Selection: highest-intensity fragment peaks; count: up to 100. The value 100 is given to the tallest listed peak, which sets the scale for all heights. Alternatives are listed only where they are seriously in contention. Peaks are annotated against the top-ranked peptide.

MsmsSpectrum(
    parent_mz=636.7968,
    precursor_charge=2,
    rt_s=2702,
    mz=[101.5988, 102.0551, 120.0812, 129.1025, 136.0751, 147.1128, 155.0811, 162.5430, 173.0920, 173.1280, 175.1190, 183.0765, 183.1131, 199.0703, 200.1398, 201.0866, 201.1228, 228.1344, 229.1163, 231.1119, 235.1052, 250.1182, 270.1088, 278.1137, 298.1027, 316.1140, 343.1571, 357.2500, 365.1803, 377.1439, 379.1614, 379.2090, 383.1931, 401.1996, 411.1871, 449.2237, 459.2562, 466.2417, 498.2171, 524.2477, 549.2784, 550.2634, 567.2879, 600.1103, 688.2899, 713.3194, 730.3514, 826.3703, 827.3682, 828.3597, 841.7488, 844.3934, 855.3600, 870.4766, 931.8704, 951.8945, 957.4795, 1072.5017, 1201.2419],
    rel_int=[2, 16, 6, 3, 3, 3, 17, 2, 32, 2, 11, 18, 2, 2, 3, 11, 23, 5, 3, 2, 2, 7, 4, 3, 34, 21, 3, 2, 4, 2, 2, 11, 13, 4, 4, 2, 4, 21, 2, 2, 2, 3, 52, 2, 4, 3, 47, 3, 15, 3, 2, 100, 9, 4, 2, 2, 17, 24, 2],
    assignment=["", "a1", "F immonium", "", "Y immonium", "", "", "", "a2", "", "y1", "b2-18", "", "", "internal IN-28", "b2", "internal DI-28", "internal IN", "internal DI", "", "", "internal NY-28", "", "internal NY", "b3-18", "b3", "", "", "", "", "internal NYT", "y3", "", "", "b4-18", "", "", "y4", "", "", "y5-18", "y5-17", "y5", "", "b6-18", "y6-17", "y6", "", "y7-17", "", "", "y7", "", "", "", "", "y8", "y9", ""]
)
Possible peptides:
  EADINYTSGFR	confident
Monoisotopic mass: 1271.5782 Da; Mass error: +0.6 ppm; Intensity explained: 82%; Bonds covered: 8 of 10; Observed mass: 1271.579 Da; Residues whose order the peaks leave open: E1-A2, G9-F10

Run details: The origin of the sample is Bacillus amyloliquefaciens. Sample conditions: strain: Ba168 (CGMCC 6462); material: culture supernatant proteins; medium: inorganic nitrogen medium (glucose, ammonium sulfate); time: 72 h; extract: ammonium sulfate precipitate, tryptic digest. Protein cleavage by trypsin. Which instrument? Q Exactive.